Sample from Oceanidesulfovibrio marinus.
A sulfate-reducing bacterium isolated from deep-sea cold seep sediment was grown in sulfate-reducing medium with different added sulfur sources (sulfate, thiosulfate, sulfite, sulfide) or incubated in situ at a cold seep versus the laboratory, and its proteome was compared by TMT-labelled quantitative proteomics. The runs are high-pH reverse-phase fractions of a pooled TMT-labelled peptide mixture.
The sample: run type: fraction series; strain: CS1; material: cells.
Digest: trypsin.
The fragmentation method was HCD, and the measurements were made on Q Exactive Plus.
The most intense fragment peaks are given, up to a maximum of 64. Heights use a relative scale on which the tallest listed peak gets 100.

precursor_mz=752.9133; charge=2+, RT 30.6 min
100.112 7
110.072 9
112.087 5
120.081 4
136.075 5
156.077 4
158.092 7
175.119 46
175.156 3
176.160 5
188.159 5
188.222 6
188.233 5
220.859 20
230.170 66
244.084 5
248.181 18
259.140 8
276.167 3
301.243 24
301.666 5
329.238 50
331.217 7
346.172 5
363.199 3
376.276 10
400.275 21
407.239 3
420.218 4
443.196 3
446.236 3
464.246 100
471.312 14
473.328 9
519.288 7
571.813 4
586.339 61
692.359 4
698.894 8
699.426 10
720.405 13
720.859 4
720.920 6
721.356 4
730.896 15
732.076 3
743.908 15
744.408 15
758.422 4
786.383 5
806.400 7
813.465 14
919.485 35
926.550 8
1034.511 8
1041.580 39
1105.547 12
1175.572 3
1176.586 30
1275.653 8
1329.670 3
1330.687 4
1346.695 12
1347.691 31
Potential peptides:
  [+229.1629]-VAADINLDTSTR, 0.99
Theoretical neutral mass: 1503.8096 Da
Error: +1.6 ppm
Cleavages seen: 11 of 11
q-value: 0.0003
Measured neutral mass: 1503.812 Da
Stretches of unproven order: none
Marked peaks: 112.087 = Imm-R-NH3 | 158.092 = y1-NH3 | 175.119 = y1 | 230.170 = cleaved tag | 259.140 = y2-NH3 | 276.167 = y2 | 301.243 = a1 | 329.238 = b1 | 346.172 = y3-NH3 | 363.199 = y3 | 400.275 = b2 | 446.236 = y4-H2O | 464.246 = y4 | 471.312 = b3 | 586.339 = b4 | 692.359 = y6 | 699.426 = b5 | 743.908 = precursor-H2O²⁺ | 744.408 = precursor-H2O²⁺ 13C | 806.400 = y7 | 813.465 = b6 | 919.485 = y8 | 926.550 = b7 | 1034.511 = y9 | 1041.580 = b8 | 1105.547 = y10 | 1176.586 = y11